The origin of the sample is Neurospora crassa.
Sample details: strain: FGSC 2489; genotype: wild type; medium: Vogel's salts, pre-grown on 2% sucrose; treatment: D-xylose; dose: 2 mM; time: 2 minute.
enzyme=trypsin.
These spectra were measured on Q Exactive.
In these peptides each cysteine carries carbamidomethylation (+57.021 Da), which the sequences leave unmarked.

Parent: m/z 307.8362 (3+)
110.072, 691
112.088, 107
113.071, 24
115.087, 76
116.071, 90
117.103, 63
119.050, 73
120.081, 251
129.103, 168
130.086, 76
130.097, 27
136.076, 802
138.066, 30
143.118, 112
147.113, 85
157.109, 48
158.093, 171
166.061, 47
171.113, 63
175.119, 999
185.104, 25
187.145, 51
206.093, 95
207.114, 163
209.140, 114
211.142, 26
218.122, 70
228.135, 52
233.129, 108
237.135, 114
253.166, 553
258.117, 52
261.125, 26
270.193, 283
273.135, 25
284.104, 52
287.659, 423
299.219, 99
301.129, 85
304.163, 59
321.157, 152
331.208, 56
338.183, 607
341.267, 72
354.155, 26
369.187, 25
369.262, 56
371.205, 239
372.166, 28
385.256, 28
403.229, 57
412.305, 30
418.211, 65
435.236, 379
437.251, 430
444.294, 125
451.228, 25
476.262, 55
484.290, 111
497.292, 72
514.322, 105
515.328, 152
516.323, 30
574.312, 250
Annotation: {"y1 +R": 175.119, "y2 +Y": 338.183, "y3 +V": 437.251, "y4 +H": 574.312, "y4++": 287.659, "y5++ +Y": 369.187, "y1-H2O": 157.109, "y1-NH3": 158.093, "y2-NH3": 321.157, "internal-HV-CO": 209.140, "internal-HV": 237.135, "internal-YH-CO": 273.135, "internal-YH": 301.129, "internal-AYH": 372.166, "imm(H)": 110.072, "imm(R-NH3)": 112.088, "imm(Y)": 136.076}
Peptide call: LAYHVYR
Match confidence: near certain
Share of listed intensity explained: 53%
Bond coverage: 5 of 6
Protein: Proteasome activator subunit 4 (NCU05620, V5IN29)
Location: 1729-1735